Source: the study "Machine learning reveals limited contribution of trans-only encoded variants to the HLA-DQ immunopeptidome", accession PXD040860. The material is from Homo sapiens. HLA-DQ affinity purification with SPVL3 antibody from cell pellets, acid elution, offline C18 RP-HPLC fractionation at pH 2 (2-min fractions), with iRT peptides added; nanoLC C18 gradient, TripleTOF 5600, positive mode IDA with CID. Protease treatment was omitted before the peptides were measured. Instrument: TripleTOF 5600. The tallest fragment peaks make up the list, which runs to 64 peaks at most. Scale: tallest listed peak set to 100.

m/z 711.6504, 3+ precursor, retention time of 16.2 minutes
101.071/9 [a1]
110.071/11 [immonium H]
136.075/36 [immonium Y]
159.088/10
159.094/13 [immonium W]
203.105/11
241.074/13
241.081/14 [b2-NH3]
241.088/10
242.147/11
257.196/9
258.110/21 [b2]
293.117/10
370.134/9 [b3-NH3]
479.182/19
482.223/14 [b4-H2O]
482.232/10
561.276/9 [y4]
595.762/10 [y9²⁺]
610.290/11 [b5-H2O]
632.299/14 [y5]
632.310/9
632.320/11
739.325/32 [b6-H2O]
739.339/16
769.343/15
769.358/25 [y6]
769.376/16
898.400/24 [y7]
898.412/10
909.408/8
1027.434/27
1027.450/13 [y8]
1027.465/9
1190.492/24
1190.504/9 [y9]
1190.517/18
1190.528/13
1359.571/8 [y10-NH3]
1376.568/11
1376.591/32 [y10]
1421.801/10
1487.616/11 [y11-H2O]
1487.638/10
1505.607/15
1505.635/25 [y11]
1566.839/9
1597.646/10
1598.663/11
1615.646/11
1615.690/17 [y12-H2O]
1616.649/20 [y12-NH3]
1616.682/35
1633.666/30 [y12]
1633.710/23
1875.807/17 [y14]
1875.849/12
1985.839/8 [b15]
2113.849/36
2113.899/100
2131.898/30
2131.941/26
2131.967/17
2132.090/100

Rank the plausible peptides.
QEEIQEWYEEHAREQE
Probability correct: 0.99
Next best: none close

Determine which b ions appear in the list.
b2 and b15.

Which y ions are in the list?
y4, y5, y6, y7, y8, y9, y10, y11, y12 and y14.

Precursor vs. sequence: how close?
theoretical_mz=711.6434; error=+9.9 ppm.